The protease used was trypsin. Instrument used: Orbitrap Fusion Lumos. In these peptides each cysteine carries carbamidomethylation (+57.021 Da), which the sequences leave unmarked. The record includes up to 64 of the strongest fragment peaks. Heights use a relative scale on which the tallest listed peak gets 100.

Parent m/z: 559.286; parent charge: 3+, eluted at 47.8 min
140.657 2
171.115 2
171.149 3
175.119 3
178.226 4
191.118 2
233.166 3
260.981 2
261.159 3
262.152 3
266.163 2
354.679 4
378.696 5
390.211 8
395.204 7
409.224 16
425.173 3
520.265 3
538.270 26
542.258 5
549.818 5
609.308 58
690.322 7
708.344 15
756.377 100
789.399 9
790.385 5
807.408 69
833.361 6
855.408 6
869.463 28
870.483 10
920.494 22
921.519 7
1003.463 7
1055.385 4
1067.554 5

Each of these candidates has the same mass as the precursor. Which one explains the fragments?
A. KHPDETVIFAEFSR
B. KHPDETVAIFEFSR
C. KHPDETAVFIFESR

KHPDETVIFAEFSR, candidate A.

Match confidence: 0.99
Explained peaks:
756.38  y6
807.41  b7
609.31  y5
869.46  y7
538.27  y4
920.49  b8
409.22  y3
708.34  b6
789.40  b7-H2O
690.32  b6-H2O
395.20  b7-H2O++
1067.55  b9
790.39  b7-NH3
378.70  y6++
354.68  b6++
520.27  y4-H2O
175.12  y1
262.15  y2
266.16  b2